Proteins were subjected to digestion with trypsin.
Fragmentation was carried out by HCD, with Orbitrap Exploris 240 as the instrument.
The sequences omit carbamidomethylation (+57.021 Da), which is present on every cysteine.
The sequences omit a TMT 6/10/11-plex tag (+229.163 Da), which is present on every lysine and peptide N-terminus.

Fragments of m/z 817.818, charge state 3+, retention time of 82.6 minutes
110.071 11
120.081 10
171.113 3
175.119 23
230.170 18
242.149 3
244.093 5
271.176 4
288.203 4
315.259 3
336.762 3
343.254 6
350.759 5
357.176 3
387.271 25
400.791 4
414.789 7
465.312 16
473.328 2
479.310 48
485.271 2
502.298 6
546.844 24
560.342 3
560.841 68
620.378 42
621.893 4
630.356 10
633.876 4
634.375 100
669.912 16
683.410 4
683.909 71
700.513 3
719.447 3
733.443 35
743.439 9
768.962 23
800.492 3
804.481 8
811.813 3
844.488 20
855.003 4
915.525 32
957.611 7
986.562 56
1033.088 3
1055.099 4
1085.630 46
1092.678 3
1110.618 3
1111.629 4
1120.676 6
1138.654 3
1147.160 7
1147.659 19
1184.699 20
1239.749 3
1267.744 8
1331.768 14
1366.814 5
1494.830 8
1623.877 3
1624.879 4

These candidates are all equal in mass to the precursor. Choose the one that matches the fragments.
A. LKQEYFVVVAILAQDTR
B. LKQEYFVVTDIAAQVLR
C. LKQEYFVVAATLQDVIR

Choice C (LKQEYFVVAATLQDVIR). For the b and y ions, the match counts are 21 for A, 24 for B and 32 for C.

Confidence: 0.99
Fragment assignments:
175.12 y1
288.20 y2
387.27 y3
502.30 y4
630.36 y5
743.44 y6
844.49 y7
915.53 y8
986.56 y9
1085.63 y10
1184.70 y11
1331.77 y12
1494.83 y13
1623.88 y14
1055.10 y16^2+
343.25 b1
700.51 b2
350.76 b2^2+
414.79 b3^2+
957.61 b4
479.31 b4^2+
1120.68 b5
560.84 b5^2+
1267.74 b6
634.38 b6^2+
1366.81 b7
683.91 b7^2+
733.44 b8^2+
768.96 b9^2+
804.48 b10^2+
855.00 b11^2+
1033.09 b14^2+
271.18 y2-NH3
485.27 y4-NH3
315.26 a1
1092.68 a5
1239.75 a6
811.81 p-H2O^3+
171.11 VA internal
242.15 LQ internal
244.09 QD internal
357.18 LQD internal
120.08 immonium F
230.17 intact tag
1624.88 y14 M+1